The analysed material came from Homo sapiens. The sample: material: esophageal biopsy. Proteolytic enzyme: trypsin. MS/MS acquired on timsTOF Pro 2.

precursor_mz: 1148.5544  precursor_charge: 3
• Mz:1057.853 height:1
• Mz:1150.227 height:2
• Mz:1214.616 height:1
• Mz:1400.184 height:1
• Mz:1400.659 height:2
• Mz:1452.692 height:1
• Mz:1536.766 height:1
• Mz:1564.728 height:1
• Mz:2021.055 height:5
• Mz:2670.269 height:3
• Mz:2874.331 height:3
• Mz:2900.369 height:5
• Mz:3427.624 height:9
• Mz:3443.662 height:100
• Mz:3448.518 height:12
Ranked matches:
1) TTIDLTEDENQYSIGNLKPDTEYEVSLISR (confidence 0.60)
2) other (confidence 0.40)
Neutral mass: 3442.641 Da
Annotation:
• Mz:1057.853 height:1 ann:unassigned
• Mz:1150.227 height:2 ann:unassigned
• Mz:1214.616 height:1 ann:unassigned
• Mz:1400.184 height:1 ann:y24++
• Mz:1400.659 height:2 ann:unassigned
• Mz:1452.692 height:1 ann:unassigned
• Mz:1536.766 height:1 ann:y13+
• Mz:1564.728 height:1 ann:y27++
• Mz:2021.055 height:5 ann:y18+
• Mz:2670.269 height:3 ann:y23+
• Mz:2874.331 height:3 ann:unassigned
• Mz:2900.369 height:5 ann:y25+
• Mz:3427.624 height:9 ann:unassigned
• Mz:3443.662 height:100 ann:parent+
• Mz:3448.518 height:12 ann:unassigned